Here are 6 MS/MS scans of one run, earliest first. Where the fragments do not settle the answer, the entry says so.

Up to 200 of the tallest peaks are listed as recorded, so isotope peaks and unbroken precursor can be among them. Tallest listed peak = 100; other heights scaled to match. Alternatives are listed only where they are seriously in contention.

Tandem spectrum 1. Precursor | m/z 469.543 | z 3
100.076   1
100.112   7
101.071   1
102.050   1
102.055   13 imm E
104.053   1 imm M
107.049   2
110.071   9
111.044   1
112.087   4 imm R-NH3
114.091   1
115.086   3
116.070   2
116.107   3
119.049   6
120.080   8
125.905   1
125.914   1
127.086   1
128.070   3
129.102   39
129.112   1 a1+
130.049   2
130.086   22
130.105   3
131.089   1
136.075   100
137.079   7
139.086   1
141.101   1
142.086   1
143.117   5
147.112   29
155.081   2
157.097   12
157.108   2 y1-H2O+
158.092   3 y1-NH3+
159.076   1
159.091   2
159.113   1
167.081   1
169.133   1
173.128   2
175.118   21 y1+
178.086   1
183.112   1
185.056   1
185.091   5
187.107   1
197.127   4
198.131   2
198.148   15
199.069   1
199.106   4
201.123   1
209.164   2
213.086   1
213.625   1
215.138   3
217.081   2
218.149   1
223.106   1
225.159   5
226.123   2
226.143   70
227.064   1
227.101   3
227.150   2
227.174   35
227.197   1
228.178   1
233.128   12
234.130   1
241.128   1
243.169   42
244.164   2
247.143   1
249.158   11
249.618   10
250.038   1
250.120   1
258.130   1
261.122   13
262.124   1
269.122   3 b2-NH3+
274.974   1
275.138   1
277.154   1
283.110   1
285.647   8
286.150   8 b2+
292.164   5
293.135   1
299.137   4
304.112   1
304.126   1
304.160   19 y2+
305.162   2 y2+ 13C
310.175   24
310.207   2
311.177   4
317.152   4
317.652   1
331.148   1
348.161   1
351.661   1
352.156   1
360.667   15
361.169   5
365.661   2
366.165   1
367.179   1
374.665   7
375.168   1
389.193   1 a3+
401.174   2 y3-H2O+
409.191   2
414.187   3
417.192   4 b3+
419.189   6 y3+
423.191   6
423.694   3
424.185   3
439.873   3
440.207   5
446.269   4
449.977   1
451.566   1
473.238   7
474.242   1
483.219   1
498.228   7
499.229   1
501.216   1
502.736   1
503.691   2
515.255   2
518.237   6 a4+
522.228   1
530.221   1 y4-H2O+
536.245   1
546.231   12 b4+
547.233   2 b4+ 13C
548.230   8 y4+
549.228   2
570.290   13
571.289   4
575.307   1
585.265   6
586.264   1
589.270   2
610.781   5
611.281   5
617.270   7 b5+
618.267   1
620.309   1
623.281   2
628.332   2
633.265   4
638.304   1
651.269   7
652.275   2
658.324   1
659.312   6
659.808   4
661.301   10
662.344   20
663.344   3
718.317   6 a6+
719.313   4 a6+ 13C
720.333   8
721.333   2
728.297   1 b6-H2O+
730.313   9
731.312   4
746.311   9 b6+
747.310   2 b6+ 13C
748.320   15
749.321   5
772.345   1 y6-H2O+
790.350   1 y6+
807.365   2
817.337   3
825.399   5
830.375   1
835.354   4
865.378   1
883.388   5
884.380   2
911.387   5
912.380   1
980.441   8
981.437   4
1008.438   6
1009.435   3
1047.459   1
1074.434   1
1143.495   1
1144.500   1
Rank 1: REMEAELEDER
Assignment confidence: strong, 90%
Other possibilities: -
Formula: C55H91N17O24S
Calculated mass: 1405.6144 Da
Cleavages seen: 9 of 10
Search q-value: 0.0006
Peptide ends: one end was not made by the enzyme
Order taken from the database: R1-E2

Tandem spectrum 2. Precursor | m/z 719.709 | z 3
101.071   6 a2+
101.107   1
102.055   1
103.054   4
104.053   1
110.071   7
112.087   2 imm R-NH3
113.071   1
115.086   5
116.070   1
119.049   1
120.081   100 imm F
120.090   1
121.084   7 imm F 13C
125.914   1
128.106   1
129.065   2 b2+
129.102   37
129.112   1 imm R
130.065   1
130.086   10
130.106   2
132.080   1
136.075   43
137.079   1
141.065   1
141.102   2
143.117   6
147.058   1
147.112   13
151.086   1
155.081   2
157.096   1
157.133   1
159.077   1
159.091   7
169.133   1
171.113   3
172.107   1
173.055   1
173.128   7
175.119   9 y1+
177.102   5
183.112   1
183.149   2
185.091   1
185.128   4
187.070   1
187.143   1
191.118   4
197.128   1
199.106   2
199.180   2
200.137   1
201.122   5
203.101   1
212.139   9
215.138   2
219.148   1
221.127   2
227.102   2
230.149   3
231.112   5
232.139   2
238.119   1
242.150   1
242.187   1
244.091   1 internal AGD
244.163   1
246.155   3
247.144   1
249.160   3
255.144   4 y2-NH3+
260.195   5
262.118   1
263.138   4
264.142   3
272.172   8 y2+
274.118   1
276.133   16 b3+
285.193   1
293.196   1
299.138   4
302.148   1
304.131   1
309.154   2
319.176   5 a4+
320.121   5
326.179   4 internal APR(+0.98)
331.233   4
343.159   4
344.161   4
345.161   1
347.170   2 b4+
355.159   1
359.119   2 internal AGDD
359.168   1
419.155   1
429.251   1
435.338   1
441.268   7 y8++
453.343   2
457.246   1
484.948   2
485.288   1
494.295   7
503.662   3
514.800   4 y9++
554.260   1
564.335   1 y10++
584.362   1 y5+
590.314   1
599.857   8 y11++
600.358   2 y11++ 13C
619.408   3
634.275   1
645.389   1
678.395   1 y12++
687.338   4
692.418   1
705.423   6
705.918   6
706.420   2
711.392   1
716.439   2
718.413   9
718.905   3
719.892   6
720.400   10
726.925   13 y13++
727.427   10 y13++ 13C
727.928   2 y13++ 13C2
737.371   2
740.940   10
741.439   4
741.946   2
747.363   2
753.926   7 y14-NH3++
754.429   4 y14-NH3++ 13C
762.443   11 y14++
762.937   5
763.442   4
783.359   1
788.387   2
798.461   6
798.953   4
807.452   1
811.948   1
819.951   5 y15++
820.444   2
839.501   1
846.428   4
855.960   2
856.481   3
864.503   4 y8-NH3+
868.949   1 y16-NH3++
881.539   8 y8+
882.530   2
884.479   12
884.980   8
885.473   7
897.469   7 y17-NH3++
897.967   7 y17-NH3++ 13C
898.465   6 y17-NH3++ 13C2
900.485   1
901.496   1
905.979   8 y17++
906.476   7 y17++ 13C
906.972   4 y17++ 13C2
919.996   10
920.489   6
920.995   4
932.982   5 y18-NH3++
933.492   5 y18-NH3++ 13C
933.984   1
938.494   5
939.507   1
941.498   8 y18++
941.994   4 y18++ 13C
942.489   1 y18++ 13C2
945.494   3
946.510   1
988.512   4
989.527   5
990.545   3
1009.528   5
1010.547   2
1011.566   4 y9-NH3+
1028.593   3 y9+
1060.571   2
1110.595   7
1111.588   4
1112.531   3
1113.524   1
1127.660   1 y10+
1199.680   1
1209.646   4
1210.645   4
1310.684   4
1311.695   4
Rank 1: AGFAGDDAPR(+0.98)AVFPSIVGRPR
Assignment confidence: strong, 90%
Other possibilities: -
Formula: C96H149N29O28
Calculated mass: 2156.1127 Da
Cleavages seen: 14 of 20
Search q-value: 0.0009
Order taken from the database: A1-G2, G5-D6, P14-I16, V17-R19

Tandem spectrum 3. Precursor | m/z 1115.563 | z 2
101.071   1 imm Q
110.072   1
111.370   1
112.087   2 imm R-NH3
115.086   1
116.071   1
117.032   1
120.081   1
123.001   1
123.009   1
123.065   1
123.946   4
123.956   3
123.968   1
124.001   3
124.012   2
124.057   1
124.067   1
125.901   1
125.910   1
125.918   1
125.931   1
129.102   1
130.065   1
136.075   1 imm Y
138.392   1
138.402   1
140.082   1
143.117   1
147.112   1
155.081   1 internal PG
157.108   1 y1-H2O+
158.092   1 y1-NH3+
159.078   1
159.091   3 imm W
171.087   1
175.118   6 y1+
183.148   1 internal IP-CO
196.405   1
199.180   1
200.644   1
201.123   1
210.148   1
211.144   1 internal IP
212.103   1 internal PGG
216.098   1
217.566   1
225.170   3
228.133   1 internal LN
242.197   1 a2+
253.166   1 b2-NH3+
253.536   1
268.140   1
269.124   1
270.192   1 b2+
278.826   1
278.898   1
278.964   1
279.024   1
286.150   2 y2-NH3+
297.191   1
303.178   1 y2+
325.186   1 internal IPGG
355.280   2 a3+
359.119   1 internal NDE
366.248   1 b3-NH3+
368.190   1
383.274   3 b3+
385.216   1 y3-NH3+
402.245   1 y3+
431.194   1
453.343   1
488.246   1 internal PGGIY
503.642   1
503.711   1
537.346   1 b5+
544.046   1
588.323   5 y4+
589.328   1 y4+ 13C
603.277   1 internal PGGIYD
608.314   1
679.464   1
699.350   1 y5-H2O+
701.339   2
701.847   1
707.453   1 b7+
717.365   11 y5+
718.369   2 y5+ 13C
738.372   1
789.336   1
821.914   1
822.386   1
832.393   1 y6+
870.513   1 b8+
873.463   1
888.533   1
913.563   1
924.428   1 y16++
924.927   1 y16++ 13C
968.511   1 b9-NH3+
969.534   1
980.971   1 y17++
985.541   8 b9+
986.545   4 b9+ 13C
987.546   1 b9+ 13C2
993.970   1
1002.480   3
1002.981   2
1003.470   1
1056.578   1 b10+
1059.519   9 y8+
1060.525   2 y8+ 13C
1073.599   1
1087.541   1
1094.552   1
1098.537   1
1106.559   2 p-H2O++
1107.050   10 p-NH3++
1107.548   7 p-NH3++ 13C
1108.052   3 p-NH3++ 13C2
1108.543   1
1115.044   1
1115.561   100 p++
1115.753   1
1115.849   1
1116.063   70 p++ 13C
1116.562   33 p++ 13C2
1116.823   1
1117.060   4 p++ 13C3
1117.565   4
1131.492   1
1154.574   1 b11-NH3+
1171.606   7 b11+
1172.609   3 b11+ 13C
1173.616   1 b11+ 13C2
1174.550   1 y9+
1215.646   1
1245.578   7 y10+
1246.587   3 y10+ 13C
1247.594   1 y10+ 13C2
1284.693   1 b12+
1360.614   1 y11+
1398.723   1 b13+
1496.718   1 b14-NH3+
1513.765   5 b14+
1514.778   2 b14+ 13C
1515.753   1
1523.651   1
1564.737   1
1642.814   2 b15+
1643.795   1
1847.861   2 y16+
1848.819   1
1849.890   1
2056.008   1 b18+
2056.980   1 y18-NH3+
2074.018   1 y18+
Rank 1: RIIPGGIYDADLNDEWVQR
Assignment confidence: very strong, 99%
Other possibilities: -
Formula: C99H152N28O31
Calculated mass: 2229.1178 Da
Cleavages seen: 16 of 18
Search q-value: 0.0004
Peptide ends: one end was not made by the enzyme
Order taken from the database: P4-G5, G6-I7

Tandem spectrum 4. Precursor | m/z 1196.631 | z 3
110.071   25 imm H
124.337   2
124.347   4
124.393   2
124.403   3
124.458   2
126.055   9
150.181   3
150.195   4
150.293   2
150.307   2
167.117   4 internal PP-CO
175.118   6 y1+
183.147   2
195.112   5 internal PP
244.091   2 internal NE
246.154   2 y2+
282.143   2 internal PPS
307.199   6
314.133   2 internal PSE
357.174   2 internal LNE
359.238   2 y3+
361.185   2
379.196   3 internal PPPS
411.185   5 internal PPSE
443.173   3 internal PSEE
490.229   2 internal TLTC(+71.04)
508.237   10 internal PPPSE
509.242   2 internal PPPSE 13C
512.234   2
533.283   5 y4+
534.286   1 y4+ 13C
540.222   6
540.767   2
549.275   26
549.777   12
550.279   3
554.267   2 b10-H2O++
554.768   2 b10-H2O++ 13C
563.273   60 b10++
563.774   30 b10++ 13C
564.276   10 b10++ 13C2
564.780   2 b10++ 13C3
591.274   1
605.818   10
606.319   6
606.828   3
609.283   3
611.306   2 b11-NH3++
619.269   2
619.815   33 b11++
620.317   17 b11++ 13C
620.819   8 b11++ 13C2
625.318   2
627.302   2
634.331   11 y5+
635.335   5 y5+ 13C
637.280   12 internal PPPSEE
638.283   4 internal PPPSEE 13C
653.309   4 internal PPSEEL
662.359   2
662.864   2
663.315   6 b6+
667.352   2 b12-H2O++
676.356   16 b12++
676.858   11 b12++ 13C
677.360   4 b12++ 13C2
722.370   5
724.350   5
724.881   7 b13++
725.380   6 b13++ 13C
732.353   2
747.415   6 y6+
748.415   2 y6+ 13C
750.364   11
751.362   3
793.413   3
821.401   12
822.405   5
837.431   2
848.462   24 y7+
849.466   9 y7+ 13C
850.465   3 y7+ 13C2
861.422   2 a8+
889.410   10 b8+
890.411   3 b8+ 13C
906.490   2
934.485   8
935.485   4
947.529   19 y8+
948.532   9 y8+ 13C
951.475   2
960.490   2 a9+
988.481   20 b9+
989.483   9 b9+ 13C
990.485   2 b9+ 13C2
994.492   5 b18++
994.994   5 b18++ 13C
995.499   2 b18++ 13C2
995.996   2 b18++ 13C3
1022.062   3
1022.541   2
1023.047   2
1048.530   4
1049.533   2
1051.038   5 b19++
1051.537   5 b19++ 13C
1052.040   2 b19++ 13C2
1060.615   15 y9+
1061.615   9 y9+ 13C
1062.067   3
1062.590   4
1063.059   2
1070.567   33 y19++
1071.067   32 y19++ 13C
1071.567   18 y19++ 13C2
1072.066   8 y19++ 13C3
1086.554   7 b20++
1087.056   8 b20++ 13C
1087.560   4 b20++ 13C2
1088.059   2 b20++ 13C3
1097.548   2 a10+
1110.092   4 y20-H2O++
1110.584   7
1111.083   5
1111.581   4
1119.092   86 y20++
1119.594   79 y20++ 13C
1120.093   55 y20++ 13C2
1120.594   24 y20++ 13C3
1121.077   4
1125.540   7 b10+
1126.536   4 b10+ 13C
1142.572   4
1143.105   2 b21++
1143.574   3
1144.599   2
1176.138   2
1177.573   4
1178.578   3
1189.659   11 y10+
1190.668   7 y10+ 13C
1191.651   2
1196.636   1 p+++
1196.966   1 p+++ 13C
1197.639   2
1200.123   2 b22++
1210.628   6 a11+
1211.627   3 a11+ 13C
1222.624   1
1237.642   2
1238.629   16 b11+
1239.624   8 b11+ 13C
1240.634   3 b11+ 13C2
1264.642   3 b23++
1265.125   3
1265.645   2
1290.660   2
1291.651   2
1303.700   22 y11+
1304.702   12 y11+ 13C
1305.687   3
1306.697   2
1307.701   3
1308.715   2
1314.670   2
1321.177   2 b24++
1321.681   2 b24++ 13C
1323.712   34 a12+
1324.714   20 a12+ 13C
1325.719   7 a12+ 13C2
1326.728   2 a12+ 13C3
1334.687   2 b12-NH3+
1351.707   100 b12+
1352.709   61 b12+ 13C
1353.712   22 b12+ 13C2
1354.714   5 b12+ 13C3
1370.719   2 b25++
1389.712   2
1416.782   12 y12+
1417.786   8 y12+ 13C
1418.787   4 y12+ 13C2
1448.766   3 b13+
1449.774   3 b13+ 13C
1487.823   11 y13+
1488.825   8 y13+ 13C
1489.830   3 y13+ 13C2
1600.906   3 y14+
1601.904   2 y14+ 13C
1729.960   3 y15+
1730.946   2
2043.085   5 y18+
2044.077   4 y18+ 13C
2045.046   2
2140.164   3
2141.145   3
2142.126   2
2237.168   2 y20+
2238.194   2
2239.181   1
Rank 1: SGNTFRPEVHLLPPPSEELALNELVTLTC(+71.04)LAR
Assignment confidence: strong, 90%
Other possibilities: -
Formula: C159H259N43O49S
Calculated mass: 3586.8818 Da
Cleavages seen: 23 of 31
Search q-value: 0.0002
Order taken from the database: S1-R6, P7-E8, P15-E17

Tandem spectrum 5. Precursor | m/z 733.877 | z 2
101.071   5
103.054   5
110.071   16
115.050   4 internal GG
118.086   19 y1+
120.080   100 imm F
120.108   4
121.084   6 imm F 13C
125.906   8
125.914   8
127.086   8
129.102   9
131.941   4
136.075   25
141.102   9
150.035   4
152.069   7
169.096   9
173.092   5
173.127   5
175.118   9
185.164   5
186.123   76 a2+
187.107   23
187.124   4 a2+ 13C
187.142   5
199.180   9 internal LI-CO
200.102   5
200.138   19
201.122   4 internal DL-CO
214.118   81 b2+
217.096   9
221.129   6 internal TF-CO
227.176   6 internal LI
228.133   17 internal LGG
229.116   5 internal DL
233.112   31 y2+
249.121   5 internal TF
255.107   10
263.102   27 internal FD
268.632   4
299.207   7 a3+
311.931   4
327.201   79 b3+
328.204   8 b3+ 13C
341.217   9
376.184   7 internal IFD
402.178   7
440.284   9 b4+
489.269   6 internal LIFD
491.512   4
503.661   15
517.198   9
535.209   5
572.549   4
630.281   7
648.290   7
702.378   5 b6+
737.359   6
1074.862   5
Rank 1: NVLIFDLGGGTFDV
Assignment confidence: strong, 85%
Other possibilities: -
Formula: C68H103N15O21
Calculated mass: 1465.7453 Da
Cleavages seen: 6 of 13
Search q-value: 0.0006
Peptide ends: one end was not made by the enzyme
Order taken from the database: N1-V2, F5-D6, L7-F12

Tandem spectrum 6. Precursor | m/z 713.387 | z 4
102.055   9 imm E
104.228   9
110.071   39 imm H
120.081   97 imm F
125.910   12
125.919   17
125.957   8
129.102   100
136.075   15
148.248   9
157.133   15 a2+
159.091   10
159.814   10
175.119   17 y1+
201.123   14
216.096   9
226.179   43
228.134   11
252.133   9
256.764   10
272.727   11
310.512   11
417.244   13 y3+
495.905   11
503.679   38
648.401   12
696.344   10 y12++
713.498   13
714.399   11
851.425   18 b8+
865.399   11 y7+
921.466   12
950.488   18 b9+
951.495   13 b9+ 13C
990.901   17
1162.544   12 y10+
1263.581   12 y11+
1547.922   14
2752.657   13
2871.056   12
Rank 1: ALTGHLEEVVLALLKTPAQ(+0.98)FDADELR
Assignment confidence: moderate, 80%
Other possibilities: ALTGHLEEVVLALLKTPAQFDADELR with an M+1 precursor [very weak, 5%]
The 1 Da shift has two readings: isotope or deamidation.

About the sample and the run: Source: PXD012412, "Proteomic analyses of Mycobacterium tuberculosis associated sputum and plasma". Organisms in this study: Mycobacterium tuberculosis and Homo sapiens. Recorded for this sample: extract: FASP tryptic digest. The protease here was trypsin. Tandem mass spectra were obtained on Q Exactive by means of HCD fragmentation.